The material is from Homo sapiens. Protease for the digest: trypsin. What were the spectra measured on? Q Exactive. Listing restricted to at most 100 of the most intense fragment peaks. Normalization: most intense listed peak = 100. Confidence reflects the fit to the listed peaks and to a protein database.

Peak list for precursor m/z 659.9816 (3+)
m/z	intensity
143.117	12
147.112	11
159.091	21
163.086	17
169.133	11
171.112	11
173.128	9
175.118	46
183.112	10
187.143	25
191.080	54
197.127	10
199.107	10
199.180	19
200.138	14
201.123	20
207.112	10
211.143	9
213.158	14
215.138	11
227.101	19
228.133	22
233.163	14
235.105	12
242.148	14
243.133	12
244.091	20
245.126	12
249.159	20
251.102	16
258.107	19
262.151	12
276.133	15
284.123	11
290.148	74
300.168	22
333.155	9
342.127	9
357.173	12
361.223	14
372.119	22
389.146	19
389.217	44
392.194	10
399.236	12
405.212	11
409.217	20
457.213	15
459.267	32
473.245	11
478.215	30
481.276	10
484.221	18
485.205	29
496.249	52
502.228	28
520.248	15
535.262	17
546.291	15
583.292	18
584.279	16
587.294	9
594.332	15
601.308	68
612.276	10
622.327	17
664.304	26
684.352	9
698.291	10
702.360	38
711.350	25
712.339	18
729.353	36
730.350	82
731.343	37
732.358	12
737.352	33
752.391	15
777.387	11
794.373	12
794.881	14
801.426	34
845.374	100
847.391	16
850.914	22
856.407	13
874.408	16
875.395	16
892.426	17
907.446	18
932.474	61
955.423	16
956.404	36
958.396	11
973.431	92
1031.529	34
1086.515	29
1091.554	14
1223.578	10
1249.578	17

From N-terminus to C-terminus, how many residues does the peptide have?
The peptide is 16 residues long.

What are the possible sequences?
QEMLVQYLQDAYSFSR
Confidence in the match: secure

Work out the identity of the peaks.
y1 +R at 175.118, y2 +S at 262.151, y3 +F at 409.217, y4 +S at 496.249, y6 +AY at 730.350, y7 +D at 845.374, y8 +Q at 973.431, y9 +L at 1086.515, y10 +Y at 1249.578, b2 +QE at 258.107, b3 +M at 389.146, b4 +L at 502.228, b6 +VQ at 729.353, b7 +Y at 892.426, y2-NH3 at 245.126, y3-NH3 at 392.194, y8-H2O at 955.423, y8-NH3 at 956.404, y8-H2O++ at 478.215, b3-NH3 at 372.119, b4-H2O at 484.221, b4-NH3 at 485.205, b5-H2O at 583.292, b6-H2O at 711.350, b7-H2O at 874.408, b7-NH3 at 875.395, int(VQ-CO) at 200.138, int(AY-CO) at 207.112, int(LV) at 213.158, int(VQ) at 228.133, int(AY) at 235.105, int(LQ) at 242.148, int(QD) at 244.091, int(YS) at 251.102, int(LQD) at 357.173, int(QYL) at 405.212

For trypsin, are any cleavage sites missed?
There are none.